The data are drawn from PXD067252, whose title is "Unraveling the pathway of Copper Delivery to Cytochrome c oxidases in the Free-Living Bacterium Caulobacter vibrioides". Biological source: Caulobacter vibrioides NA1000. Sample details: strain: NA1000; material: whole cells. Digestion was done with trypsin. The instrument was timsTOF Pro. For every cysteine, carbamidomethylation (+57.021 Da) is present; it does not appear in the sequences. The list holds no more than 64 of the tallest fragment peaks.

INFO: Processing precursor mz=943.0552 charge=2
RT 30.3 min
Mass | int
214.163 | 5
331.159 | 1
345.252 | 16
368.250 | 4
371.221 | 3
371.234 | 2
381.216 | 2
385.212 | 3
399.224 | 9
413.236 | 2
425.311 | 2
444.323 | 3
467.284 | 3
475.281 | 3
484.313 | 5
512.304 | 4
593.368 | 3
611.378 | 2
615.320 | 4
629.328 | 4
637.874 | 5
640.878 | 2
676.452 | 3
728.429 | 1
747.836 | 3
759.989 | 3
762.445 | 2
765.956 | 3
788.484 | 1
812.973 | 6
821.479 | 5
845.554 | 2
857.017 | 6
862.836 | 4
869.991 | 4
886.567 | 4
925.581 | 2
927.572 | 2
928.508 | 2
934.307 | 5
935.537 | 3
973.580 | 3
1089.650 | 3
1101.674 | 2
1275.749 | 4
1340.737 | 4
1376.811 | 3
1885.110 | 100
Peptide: ILEGVVVSDKGDKTVVVK
Assignment confidence: 0.90
Modified residues: none | Elemental formula: C84H149N21O27 | Calculated mass: 1884.0932 Da | Matched intensity: 18% | Cleavages seen: 8 of 17 | Taxon: Caulobacter vibrioides | Measured neutral mass: 1884.096 Da | Residues the ladder does not order: I1-G4, V7-G11, D12-K13
Annotation:
mz,ion
345.252,y3
413.236,b4
444.323,y4
484.313,a5
512.304,b5
593.368,b6-H2O
611.378,b6
637.874,y12^2
728.429,y14-NH3^2
788.484,y7
869.991,b17^2
1340.737,b13